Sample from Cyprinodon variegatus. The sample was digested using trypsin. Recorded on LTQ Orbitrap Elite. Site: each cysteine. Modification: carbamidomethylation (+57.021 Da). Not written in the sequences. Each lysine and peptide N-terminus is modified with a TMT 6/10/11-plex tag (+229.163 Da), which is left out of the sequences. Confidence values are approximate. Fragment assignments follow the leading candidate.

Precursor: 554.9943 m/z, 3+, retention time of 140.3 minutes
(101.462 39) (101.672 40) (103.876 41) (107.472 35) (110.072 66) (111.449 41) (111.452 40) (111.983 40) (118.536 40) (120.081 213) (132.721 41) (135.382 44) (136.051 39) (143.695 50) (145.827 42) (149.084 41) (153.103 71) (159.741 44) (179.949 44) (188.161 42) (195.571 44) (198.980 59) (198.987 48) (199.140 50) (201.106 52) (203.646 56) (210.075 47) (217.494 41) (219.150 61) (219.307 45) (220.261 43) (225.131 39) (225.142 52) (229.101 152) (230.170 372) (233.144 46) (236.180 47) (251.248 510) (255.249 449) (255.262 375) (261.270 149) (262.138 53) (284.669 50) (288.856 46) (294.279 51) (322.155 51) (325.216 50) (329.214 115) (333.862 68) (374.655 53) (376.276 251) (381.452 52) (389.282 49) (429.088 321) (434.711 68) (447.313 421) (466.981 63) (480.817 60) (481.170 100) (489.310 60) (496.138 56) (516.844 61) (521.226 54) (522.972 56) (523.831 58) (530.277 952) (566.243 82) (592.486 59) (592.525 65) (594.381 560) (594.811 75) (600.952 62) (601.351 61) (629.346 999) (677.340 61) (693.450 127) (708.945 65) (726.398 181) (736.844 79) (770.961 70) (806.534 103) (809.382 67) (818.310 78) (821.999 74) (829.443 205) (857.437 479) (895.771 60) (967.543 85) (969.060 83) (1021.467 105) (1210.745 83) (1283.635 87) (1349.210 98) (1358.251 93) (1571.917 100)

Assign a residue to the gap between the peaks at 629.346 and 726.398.
The difference is 97.052, which corresponds to proline (P), residue mass 97.053.

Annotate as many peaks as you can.
376.28 y1 +K, 447.31 y2 +A, 594.38 y3 +F, 693.45 y4 +V, 806.53 y5 +I, 530.28 b3 +GQD, 629.35 b4 +V, 726.40 b5 +P, 857.44 b6 +M, 601.35 a4, 829.44 a6, 120.08 imm(F), 230.17 whole tag

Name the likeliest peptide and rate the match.
GQDVPMIVFAK
Match probability: 0.99

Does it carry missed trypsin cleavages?
No site was missed.

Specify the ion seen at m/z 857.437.
The identity of the m/z 857.437 peak is b6: the first 6 residues (GQDVPM), charge 1+.

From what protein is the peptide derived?
Uroporphyrinogen decarboxylase (A0A3Q2CIS0), residues 194 to 204.